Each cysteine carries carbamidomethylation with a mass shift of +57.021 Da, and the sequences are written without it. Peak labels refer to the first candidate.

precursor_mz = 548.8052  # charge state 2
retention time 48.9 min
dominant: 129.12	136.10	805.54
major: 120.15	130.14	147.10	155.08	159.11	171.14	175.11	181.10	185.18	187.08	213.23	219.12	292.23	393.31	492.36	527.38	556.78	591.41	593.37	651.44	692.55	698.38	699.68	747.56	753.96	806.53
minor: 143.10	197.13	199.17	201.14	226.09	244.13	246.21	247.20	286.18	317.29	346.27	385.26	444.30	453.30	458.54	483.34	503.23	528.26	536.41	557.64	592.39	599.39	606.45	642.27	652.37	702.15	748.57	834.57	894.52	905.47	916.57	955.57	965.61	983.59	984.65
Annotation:
m/z 147.10: y1
m/z 317.29: y3
m/z 593.37: y5
m/z 692.55: y6
m/z 805.54: y7
m/z 292.23: b2
m/z 651.44: b5
m/z 129.12: y1-H2O
m/z 916.57: y8-NH3
m/z 120.15: imm F
m/z 652.37: b5 iso1
m/z 806.53: y7 iso1
Peptide: YQIVFEGIK
P(correct): 99%
PTMs: none
Mass error: -0.5 ppm
Matched intensity: 25%
Cleavages seen: 6 of 8
Protein match: MAM and LDL-receptor class A domain-containing protein 1-like (A0A913XHN7)
Organism: Exaiptasia diaphana
Observed mass: 1095.596 Da
Stretches of unproven order: Y1-Q2, G7-I8

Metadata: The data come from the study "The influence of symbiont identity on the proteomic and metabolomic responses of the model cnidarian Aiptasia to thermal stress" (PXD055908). The sample was prepared from Exaiptasia diaphana. Recorded for this sample: material: host tissue fraction (symbionts removed). The protein sample was treated with trypsin for digestion. Spectra were recorded on Orbitrap Fusion Lumos using HCD fragmentation. Low-resolution MS/MS; allow 0.5 m/z on fragment masses.